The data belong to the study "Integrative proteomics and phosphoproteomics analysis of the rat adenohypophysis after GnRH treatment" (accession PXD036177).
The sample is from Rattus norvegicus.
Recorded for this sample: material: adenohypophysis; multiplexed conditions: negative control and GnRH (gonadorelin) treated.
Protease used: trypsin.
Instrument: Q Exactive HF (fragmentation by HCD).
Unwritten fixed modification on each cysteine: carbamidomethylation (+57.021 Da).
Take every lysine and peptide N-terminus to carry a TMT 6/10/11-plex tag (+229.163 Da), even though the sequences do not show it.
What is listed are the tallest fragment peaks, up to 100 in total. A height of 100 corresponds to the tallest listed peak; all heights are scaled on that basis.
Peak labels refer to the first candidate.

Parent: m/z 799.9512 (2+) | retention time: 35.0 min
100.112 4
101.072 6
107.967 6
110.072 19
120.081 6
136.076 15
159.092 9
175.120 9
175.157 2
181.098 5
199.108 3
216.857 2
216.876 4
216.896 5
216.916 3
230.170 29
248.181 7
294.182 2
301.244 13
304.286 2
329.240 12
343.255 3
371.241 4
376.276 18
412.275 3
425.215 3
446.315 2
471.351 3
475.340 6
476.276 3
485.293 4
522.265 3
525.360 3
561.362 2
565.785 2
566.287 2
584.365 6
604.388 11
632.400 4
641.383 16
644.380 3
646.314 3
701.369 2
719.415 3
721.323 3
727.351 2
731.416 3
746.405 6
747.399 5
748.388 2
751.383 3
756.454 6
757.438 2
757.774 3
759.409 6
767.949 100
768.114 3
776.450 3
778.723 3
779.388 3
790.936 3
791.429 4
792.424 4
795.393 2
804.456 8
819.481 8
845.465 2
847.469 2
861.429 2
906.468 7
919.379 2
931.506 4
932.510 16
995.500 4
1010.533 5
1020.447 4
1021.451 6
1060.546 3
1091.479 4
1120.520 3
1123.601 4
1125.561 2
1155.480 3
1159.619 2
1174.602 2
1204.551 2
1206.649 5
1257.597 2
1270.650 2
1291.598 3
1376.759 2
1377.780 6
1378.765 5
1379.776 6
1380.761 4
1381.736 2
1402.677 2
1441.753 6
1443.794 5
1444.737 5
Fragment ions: y1 (376.28) | y2 (475.34) | y3 (604.39) | y4 (719.42) | y5 (847.47) | y6 (1010.53) | y7 (1123.60) | y8 (1270.65) | b1 (329.24) | b2 (476.28) | b6 (995.50) | y8-64 (1206.65) | b2-64 (412.28) | b3-64 (525.36) | b6-64 (931.51) | b7-64 (1060.55) | b8-64 (1159.62) | a1 (301.24) | a3 (561.36) | precursor-64^2 (767.95) | precursor-18^2 (790.94) | precursor-17^2 (791.43) | imm. Q (101.07) | imm. Y (136.08) | whole tag (230.17)
Ranking:
1. VM(ox)IYQDEVK (0.99)
Mods: oxidation on M2; Elemental formula: C66[13C]8H121N13[15N]2O21S; Monoisotopic mass: 1597.8791 Da; Precursor mass error: +5.5 ppm; Explained intensity: 44%; Cleavages seen: 8 of 8; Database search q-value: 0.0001; Protein: Caveolae-associated protein 1 (Cavin1, P85125); Protein positions: 155-163; Measured neutral mass: 1597.888 Da